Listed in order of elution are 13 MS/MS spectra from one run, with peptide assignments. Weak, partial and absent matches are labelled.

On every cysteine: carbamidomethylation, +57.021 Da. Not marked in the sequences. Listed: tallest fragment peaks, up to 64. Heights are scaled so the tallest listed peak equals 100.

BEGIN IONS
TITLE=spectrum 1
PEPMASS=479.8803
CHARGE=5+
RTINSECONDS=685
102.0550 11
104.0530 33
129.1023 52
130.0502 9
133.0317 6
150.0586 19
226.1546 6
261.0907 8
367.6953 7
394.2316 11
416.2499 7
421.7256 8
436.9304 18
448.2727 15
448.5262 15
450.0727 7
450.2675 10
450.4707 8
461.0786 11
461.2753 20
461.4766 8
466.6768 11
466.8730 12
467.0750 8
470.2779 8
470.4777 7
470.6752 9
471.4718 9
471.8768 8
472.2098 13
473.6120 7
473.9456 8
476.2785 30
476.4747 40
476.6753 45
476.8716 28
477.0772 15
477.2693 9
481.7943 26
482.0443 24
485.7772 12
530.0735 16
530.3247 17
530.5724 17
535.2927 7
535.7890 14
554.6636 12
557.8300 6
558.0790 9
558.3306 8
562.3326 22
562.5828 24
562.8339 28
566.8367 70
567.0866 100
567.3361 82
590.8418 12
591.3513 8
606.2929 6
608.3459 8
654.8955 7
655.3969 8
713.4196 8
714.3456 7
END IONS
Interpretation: [Acetyl]-SGREGGKKKPLKQPKKQAKEM - very high, 99%
Fragment matches:
150.0586,y(1) +M
606.2929,y(5)
367.6953,y(6)^2 +K
608.3459,y(10)^2
713.4196,y(12)^2 +PL
130.0502,b(1) +[Acetyl]-S
472.2098,b(4) +GRE
714.3456,b(7) +GGK
421.7256,b(8)^2 +K
485.7772,b(9)^2 +K
590.8418,b(11)^2 +PL
394.2316,b(11)^3
654.8955,b(12)^2 +K
436.9304,b(12)^3
554.6636,b(15)^3 +QPK
261.0907,y(2)-H2O
535.2927,y(9)-H2O^2
535.7890,y(9)-NH3^2
477.2693,b(9)-NH3^2
102.0550,a(1)
476.2785,parent-H2O^5
476.4747,parent-NH3^5
104.0530,Imm-M
476.6753,parent-NH3^5+i
476.8716,parent-NH3^5+2i
655.3969,b(12)^2+i

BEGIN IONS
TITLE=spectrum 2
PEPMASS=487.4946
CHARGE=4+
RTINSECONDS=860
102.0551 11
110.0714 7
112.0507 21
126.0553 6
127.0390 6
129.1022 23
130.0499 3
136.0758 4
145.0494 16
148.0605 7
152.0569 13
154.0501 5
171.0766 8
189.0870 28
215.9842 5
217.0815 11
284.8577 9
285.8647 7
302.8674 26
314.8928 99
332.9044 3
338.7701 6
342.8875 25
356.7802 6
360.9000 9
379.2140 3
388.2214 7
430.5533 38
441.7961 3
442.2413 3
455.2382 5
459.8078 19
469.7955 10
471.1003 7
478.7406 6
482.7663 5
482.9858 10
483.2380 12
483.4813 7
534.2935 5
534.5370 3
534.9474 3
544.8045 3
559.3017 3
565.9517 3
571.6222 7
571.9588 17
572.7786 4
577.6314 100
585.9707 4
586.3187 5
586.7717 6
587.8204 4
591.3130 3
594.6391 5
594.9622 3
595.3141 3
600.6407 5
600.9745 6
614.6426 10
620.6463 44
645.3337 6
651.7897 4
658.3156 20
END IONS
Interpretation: SEGIRDDRNEEKRITE - high, 90%
Fragment matches:
148.0605,y(1) +E
388.2214,y(6)^2
587.8204,y(9)^2 +RNE
645.3337,y(10)^2 +D
430.5533,y(10)^3
577.6314,y(14)^3
620.6463,y(15)^3 +E
217.0815,b(2) +SE
658.3156,b(6)
586.7717,b(10)^2
600.6407,b(15)^3
130.0499,y(1)-H2O
379.2140,y(6)-H2O^2
189.0870,a(2)
482.9858,parent-H2O^4
483.2380,parent-NH3^4
442.2413,internal-GIRD
102.0551,Imm-E
600.9745,b(15)^3+i

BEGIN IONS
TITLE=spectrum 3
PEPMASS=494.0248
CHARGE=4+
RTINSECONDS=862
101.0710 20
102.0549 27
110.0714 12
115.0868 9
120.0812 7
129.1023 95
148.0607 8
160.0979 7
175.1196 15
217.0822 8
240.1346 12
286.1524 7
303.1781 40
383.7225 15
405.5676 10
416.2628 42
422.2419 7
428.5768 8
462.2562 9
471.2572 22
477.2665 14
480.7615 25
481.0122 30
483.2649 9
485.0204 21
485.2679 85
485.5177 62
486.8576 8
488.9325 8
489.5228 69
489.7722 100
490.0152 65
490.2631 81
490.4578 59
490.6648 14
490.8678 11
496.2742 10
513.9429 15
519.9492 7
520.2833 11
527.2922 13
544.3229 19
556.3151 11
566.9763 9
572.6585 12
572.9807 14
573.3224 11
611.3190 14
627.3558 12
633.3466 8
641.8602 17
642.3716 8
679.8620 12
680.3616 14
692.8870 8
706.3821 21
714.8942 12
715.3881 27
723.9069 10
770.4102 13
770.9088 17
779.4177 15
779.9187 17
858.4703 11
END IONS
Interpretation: EKTKKAERELSEQIQR - high, 90%
Fragment matches:
175.1196,y(1) +R
303.1781,y(2) +Q
416.2628,y(3) +I
544.3229,y(4) +Q
679.8620,y(11)^2
496.2742,y(12)^3 +K
858.4703,y(14)^2 +TK
572.6585,y(14)^3
715.3881,b(12)^2
477.2665,b(12)^3
779.4177,b(13)^2 +Q
519.9492,b(13)^3
286.1524,y(2)-NH3
527.2922,y(4)-NH3
240.1346,b(2)-H2O
641.8602,b(11)-H2O^2
706.3821,b(12)-H2O^2
770.4102,b(13)-H2O^2
770.9088,b(13)-NH3^2
102.0549,a(1)
489.5228,parent-H2O^4
489.7722,parent-NH3^4
101.0710,Imm-Q
520.2833,b(13)^3+i
680.3616,y(11)^2+i
779.9187,b(13)^2+i

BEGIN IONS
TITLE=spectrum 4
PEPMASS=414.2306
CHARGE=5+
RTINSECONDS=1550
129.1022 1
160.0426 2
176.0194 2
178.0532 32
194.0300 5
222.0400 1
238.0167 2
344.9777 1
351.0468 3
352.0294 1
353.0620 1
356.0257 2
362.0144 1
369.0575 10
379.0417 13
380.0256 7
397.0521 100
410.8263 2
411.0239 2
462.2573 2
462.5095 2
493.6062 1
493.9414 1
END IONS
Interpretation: GFRGPGPQLRRGWRPSSR - low, 60%; alternatively anything else - low, 40%
Fragment matches:
410.8263,parent-NH3^5
411.0239,parent-NH3^5+i

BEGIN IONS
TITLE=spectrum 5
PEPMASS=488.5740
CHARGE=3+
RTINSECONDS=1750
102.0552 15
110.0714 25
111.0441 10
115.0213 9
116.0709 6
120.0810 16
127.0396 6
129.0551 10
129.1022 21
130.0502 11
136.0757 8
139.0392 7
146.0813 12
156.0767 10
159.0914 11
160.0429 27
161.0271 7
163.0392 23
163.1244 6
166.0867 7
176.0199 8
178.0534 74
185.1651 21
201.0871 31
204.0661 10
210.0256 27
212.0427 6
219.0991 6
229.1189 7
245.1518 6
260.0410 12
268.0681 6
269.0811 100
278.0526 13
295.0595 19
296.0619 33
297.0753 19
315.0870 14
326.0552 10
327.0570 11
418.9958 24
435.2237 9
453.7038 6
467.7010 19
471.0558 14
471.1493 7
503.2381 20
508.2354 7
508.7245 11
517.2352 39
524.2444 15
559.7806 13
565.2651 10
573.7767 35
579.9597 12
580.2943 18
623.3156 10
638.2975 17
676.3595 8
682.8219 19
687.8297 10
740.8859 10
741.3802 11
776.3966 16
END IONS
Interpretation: VNQHLCGSHLVEA - high, 90%
Fragment matches:
219.0991,y(2) +EA
682.8219,y(12)^2
517.2352,b(9)^2
573.7767,b(10)^2 +L
623.3156,b(11)^2 +V
687.8297,b(12)^2 +E
201.0871,y(2)-H2O
508.2354,b(9)-H2O^2
508.7245,b(9)-NH3^2
565.2651,b(10)-NH3^2
102.0552,Imm-E
110.0714,Imm-H

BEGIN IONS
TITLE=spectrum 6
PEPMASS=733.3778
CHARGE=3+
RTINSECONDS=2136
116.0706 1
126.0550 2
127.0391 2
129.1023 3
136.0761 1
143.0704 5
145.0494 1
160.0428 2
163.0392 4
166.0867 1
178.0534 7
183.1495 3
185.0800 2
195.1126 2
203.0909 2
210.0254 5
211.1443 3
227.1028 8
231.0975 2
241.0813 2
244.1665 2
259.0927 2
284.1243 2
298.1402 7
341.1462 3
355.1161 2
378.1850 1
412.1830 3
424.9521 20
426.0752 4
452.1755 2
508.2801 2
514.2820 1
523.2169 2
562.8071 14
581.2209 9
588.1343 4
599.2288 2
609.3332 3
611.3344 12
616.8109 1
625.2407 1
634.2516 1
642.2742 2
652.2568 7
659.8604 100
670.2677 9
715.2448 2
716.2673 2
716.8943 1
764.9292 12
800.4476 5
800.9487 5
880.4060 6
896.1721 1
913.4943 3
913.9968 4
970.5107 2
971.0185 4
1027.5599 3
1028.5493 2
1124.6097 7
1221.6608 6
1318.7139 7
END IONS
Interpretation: EEGGPEAPIPPPPQPREKVSS - high, 90%
Fragment matches:
1027.5599,y(9)
514.2820,y(9)^2
1124.6097,y(10) +P
562.8071,y(10)^2
1221.6608,y(11) +P
611.3344,y(11)^2
1318.7139,y(12) +P
659.8604,y(12)^2
764.9292,y(14)^2 +PI
800.4476,y(15)^2 +A
913.4943,y(17)^2 +PE
970.5107,y(19)^2 +GG
259.0927,b(2) +EE
599.2288,b(6)
670.2677,b(7) +A
880.4060,b(9) +PI
241.0813,b(2)-H2O
452.1755,b(5)-H2O
581.2209,b(6)-H2O
652.2568,b(7)-H2O
231.0975,a(2)
642.2742,a(7)
183.1495,internal-PI-CO
195.1126,internal-PP
211.1443,internal-PI
227.1028,internal-PE
284.1243,internal-GPE
298.1402,internal-PEA
341.1462,internal-EGGP
508.2801,internal-PEAPI
800.9487,y(15)^2+i
913.9968,y(17)^2+i
971.0185,y(19)^2+i

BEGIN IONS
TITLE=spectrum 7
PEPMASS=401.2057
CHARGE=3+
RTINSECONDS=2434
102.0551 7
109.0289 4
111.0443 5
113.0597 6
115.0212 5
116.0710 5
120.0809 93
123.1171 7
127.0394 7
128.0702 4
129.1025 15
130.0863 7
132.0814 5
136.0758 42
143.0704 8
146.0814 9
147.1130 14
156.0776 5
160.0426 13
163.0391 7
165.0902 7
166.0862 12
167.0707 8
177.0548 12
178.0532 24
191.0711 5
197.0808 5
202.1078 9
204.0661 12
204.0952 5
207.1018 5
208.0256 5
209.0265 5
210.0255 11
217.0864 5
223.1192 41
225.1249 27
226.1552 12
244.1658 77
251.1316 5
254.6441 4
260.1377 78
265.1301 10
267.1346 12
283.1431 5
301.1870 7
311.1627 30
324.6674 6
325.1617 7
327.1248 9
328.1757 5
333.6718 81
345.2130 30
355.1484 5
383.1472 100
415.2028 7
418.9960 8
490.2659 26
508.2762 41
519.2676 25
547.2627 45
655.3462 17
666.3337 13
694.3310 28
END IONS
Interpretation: GERGFFYTPK - very high, 99%
Fragment matches:
147.1130,y(1) +K
244.1658,y(2) +P
345.2130,y(3) +T
508.2762,y(4) +Y
254.6441,y(4)^2
655.3462,y(5) +F
328.1757,y(5)^2
547.2627,b(5)
694.3310,b(6) +F
129.1025,y(1)-H2O
130.0863,y(1)-NH3
226.1552,y(2)-H2O
490.2659,y(4)-H2O
325.1617,b(3)-H2O
265.1301,b(5)-H2O^2
519.2676,a(5)
666.3337,a(6)
102.0551,Imm-E
120.0809,Imm-F
136.0758,Imm-Y

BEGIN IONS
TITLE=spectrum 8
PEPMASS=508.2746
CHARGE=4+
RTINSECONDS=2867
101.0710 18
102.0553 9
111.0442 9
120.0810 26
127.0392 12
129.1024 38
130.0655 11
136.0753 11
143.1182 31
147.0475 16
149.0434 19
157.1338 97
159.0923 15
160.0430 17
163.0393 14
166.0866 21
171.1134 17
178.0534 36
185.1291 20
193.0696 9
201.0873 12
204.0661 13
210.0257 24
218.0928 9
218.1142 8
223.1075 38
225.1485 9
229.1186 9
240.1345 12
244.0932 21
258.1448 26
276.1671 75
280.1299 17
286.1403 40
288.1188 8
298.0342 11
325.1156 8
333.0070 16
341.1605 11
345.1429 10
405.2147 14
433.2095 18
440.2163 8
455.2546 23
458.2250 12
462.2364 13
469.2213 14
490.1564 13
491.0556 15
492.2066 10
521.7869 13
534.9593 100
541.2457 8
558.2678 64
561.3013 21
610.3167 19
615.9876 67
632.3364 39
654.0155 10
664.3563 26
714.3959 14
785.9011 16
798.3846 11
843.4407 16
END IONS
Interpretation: AIQDPRLFAEEKAVADTR - high, 90%
Fragment matches:
276.1671,y(2) +TR
462.2364,y(4) +AD
561.3013,y(5) +V
632.3364,y(6) +A
534.9593,y(14)^3
615.9876,y(16)^3 +QD
185.1291,b(2) +AI
223.1075,y(4)-NH3^2
157.1338,a(2)
286.1403,internal-VAD
288.1188,internal-ADT
458.2250,internal-AEEK
714.3959,internal-PRLFAE
101.0710,Imm-Q
102.0553,Imm-E
120.0810,Imm-F

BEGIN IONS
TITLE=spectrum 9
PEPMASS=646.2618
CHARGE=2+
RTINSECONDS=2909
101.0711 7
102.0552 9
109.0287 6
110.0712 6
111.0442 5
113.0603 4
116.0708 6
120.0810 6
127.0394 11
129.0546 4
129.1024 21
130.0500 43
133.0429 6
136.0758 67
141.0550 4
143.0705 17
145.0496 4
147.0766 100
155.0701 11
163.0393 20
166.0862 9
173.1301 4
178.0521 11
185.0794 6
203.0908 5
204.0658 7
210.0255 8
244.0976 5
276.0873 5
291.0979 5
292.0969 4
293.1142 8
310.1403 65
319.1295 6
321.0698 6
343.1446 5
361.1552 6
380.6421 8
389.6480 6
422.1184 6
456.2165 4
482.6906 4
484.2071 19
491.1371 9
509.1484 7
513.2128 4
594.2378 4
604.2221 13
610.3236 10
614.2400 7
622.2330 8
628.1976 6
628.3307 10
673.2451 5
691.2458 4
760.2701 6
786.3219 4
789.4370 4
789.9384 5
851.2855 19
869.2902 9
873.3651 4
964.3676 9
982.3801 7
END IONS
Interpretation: CCTSICSLYQ - very high, 99%
Fragment matches:
147.0766,y(1) +Q
310.1403,y(2) +Y
321.0698,b(2) +CC
422.1184,b(3) +T
509.1484,b(4) +S
622.2330,b(5) +I
869.2902,b(7) +CS
982.3801,b(8) +L
130.0500,y(1)-NH3
293.1142,y(2)-NH3
491.1371,b(4)-H2O
604.2221,b(5)-H2O
851.2855,b(7)-H2O
964.3676,b(8)-H2O
133.0429,a(1)
594.2378,a(5)
343.1446,internal-SIC-H2O
361.1552,internal-SIC
101.0711,Imm-Q
136.0758,Imm-Y

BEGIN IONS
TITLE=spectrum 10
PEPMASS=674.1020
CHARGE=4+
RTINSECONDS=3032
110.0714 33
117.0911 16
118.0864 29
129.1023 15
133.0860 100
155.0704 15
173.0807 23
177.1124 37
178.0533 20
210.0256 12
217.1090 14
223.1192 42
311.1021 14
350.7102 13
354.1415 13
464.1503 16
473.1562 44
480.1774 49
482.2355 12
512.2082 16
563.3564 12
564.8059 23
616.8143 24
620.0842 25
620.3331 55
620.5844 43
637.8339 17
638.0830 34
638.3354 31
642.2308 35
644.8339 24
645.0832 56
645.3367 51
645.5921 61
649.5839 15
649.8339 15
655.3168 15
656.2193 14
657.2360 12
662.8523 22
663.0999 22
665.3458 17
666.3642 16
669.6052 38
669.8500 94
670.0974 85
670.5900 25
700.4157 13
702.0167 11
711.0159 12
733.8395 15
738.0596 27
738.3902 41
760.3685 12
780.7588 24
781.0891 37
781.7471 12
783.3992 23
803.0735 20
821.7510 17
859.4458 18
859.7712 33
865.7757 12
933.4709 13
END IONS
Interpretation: DTHKSEIAHRFKDLGEEHFKGLV - high, 90%
Fragment matches:
118.0864,y(1) +V
563.3564,y(5)
700.4157,y(6) +H
350.7102,y(6)^2
564.8059,y(10)^2
738.0596,y(19)^3
780.7588,y(20)^3 +K
620.0842,y(21)^4 +H
354.1415,b(3) +DTH
482.2355,b(4) +K
783.3992,b(13)^2
711.0159,b(18)^3
821.7510,b(21)^3 +FKG
859.4458,b(22)^3 +L
669.6052,parent-H2O^4
669.8500,parent-NH3^4
110.0714,Imm-H
620.3331,y(21)^4+i
620.5844,y(21)^4+2i
670.0974,parent-NH3^4+i
738.3902,y(19)^3+i
781.0891,y(20)^3+i

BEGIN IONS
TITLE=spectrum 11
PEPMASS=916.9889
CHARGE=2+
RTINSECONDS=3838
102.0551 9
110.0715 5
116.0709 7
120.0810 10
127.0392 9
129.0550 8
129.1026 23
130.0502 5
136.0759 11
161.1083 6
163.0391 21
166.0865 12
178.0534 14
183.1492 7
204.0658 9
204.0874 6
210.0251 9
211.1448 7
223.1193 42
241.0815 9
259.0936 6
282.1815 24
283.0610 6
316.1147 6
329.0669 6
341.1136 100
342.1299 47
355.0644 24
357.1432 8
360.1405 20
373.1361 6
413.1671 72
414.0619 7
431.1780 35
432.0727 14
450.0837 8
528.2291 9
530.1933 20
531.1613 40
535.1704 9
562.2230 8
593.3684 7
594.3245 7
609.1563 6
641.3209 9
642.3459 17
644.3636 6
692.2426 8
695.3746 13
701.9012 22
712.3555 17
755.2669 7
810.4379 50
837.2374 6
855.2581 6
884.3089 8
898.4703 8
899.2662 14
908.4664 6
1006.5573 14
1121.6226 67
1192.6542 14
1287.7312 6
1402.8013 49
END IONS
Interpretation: [Acetyl]-SETAPLAPTIPAPAEKTP - very high, 99%
Fragment matches:
116.0709,y(1) +P
642.3459,y(6)
810.4379,y(8) +PA
1121.6226,y(11) +PTI
1192.6542,y(12) +A
1402.8013,y(14) +PL
701.9012,y(14)^2
130.0502,b(1) +[Acetyl]-S
259.0936,b(2) +E
360.1405,b(3) +T
431.1780,b(4) +A
528.2291,b(5) +P
641.3209,b(6) +L
712.3555,b(7) +A
695.3746,y(7)-H2O
1006.5573,y(10)-H2O
1287.7312,y(13)-H2O
644.3636,y(13)-H2O^2
241.0815,b(2)-H2O
342.1299,b(3)-H2O
413.1671,b(4)-H2O
102.0551,a(1)
908.4664,parent-NH3^2
183.1492,internal-PL-CO
211.1448,internal-PL
282.1815,internal-APL
593.3684,internal-PLAPTI
594.3245,internal-PAPAEK

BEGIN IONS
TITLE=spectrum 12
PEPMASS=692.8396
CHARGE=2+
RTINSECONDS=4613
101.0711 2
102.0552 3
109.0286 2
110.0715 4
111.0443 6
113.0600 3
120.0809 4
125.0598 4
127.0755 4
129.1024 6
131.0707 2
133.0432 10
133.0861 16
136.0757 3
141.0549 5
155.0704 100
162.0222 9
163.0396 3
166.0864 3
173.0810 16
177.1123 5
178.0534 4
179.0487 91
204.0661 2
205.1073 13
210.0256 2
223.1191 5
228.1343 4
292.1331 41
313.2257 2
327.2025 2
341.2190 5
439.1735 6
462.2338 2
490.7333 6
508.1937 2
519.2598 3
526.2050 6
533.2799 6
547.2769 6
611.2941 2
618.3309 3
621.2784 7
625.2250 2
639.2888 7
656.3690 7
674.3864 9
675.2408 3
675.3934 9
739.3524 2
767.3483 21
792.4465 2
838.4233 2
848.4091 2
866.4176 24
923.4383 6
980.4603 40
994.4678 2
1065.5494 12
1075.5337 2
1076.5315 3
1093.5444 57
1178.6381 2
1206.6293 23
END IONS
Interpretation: DWHSLQVGGLIC - very high, 99%
Fragment matches:
179.0487,y(1) +C
292.1331,y(2) +I
462.2338,y(4) +GL
519.2598,y(5) +G
618.3309,y(6) +V
439.1735,b(3) +DWH
526.2050,b(4) +S
639.2888,b(5) +L
767.3483,b(6) +Q
866.4176,b(7) +V
923.4383,b(8) +G
980.4603,b(9) +G
490.7333,b(9)^2
1093.5444,b(10) +L
547.2769,b(10)^2
1206.6293,b(11) +I
1065.5494,y(10)-H2O
533.2799,y(10)-H2O^2
508.1937,b(4)-H2O
621.2784,b(5)-H2O
848.4091,b(7)-H2O
1075.5337,b(10)-H2O
611.2941,a(5)
739.3524,a(6)
838.4233,a(7)
1178.6381,a(11)
228.1343,internal-QV
327.2025,internal-VGGL
341.2190,internal-LQV
101.0711,Imm-Q
110.0715,Imm-H
133.0432,Imm-C(cam)

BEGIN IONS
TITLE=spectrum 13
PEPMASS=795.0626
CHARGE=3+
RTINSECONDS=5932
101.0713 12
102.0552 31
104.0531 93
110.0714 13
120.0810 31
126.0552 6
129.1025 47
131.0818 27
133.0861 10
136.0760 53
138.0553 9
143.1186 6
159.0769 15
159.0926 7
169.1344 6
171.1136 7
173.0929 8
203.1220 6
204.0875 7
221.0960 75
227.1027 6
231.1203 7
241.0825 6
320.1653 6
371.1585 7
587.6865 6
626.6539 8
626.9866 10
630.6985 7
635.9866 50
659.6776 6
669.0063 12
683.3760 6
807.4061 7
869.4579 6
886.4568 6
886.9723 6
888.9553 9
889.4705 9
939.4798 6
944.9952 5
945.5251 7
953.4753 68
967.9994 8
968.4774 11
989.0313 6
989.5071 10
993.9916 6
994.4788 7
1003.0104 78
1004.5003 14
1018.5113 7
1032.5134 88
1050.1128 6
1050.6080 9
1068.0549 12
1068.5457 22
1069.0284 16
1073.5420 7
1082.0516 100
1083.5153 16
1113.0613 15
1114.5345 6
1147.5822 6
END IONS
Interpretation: SAPGTDLAKILSDMRSQYEVMA - high, 90%
Fragment matches:
221.0960,y(2) +MA
320.1653,y(3) +V
1113.0613,y(20)^2
159.0769,b(2) +SA
886.4568,b(17)^2
967.9994,b(18)^2 +Y
1032.5134,b(19)^2 +E
1082.0516,b(20)^2 +V
1147.5822,b(21)^2 +M
1050.6080,b(11)-NH3
1073.5420,b(20)-NH3^2
131.0818,a(2)
371.1585,internal-PGTD
101.0713,Imm-Q
102.0552,Imm-E
104.0531,Imm-M
136.0760,Imm-Y

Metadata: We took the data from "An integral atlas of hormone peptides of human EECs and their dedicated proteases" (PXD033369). The sample under study is from Homo sapiens. Human ileum-derived organoids with doxycycline-inducible NEUROG3 were differentiated into enteroendocrine cells to study prohormone processing. CRISPR-Cas9 knockouts of hormone-processing proteases (PCSK1, PCSK2, PCSK1/PCSK2, CPE, CPB1 and others) were compared with parental and wild-type sibling clones by peptidomics of intracellular lysates and stimulated secretomes, in technical triplicates. Sample details: genotype: CPE knockout. The peptides were measured without protease digestion. The experiment used Orbitrap Exploris 480 as its mass spectrometer.